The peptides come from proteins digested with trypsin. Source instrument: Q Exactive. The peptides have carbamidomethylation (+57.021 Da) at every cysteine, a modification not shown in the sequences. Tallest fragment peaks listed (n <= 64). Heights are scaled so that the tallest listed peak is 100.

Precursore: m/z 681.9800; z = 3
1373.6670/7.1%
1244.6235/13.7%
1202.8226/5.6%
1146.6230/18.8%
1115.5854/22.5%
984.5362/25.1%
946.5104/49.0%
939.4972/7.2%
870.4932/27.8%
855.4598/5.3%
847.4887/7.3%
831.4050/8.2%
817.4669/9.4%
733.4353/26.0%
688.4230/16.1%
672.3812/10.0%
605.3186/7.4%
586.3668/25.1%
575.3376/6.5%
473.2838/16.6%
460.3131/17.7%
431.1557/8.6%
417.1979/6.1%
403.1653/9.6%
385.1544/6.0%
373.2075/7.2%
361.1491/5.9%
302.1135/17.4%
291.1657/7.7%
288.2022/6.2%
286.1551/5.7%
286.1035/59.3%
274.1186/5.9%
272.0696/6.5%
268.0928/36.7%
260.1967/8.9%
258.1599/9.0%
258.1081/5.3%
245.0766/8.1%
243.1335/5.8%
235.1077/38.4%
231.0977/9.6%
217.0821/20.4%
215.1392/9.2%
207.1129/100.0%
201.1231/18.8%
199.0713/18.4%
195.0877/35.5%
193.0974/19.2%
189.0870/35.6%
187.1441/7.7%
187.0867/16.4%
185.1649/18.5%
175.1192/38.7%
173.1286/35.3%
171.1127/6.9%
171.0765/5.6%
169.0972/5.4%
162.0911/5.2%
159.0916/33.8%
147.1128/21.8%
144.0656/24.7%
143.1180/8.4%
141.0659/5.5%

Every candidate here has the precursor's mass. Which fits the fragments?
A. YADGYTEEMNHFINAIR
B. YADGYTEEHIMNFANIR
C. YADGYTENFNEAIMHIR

A, which is YADGYTEEMNHFINAIR.

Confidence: 0.99
Explained peaks: y1 = 175.1192; a2 = 207.1129; b2 = 235.1077; y2 = 288.2022; y4 = 473.2838; y5 = 586.3668; y6 = 733.4353; y7 = 870.4932; y8 = 984.5362; y9 = 1115.5854; y10 = 1244.6235; y11 = 1373.6670